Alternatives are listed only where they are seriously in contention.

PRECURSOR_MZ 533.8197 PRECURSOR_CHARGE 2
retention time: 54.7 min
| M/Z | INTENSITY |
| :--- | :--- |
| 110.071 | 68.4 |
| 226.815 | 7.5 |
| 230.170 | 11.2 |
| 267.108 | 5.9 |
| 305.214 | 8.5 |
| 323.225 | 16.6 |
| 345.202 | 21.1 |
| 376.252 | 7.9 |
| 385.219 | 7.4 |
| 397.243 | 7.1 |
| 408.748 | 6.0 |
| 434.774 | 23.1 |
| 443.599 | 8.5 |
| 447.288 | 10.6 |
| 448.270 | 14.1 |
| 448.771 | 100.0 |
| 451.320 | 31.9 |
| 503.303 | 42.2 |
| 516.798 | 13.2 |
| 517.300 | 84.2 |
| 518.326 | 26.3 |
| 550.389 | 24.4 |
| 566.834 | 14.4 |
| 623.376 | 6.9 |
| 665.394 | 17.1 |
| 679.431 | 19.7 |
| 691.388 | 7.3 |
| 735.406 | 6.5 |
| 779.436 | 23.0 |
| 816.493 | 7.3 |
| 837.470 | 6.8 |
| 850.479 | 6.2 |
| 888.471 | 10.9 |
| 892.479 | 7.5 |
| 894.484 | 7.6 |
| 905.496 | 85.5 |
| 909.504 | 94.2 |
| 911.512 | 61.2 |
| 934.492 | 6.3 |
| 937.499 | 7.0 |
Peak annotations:
- 691.388: y6
- 376.252: b1
- 447.288: b2
- 518.326: b3
- 665.394: b4
- 779.436: b5
- 385.219: y3-NH3
- 305.214: cleaved tag
Putative IDs:
  (tmtpro)-AAAFNIR (90%)
Modifications: a TMTpro tag on the N-terminus; Mass error: -0.7 ppm; Intensity explained: 11%; Bond coverage: 5 of 6; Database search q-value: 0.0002; Protein's organism: Bdellovibrio bacteriovorus; Order taken from the database: I6-R7

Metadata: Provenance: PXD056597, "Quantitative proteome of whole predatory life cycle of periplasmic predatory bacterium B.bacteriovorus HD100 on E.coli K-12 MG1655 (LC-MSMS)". Biological source: Bdellovibrio bacteriovorus HD100. Recorded for this sample: strain: HD100 and K-12 MG1655; material: cell pellet; genotype: wild type; medium: Ca/HEPES buffer. Proteins were subjected to digestion with trypsin. Spectra from Orbitrap Fusion Lumos.